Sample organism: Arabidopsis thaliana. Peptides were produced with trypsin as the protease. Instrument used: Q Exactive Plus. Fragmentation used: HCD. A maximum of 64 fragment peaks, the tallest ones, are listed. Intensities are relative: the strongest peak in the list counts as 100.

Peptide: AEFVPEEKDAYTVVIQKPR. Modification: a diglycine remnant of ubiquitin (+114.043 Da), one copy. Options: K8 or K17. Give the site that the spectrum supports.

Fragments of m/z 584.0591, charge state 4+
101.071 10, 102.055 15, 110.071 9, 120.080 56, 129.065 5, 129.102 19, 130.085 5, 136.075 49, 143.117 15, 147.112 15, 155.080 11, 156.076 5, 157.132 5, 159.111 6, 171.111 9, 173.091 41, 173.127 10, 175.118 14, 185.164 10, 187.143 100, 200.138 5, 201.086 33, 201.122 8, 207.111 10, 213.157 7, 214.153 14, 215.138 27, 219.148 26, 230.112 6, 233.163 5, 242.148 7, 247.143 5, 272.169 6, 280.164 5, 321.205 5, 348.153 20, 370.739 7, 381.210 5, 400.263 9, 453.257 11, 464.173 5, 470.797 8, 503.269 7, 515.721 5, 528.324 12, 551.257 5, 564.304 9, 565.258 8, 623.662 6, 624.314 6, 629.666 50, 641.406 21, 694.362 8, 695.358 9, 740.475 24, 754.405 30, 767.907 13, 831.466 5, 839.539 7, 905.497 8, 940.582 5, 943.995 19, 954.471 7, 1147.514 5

There is a fit between y4+ at 528.324, y5+ at 641.406 and y6+ at 740.475 and K8, and none between y4+ at 528.324, y5+ at 641.406 and y6+ at 740.475 and K17. Modified at K8: AEFVPEEK[+114.0429]DAYTVVIQKPR.

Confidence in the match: 99%
Annotation: 101.071 is Imm-Q; 102.055 is Imm-E; 120.080 is Imm-F; 136.075 is Imm-Y; 173.091 is a2+; 173.127 is internal TV-CO; 175.118 is y1+; 185.164 is internal VI-CO; 201.086 is b2+; 201.122 is internal TV; 213.157 is internal VI; 214.153 is internal IQ-CO; 219.148 is internal FV-CO; 242.148 is internal IQ; 247.143 is internal FV; 272.169 is y2+; 321.205 is y5++; 348.153 is b3+; 370.739 is y6++; 400.263 is y3+; 470.797 is y8++; 528.324 is y4+; 629.666 is y15+++; 641.406 is y5+; 740.475 is y6+; 839.539 is y7+; 940.582 is y8+; 943.995 is y15++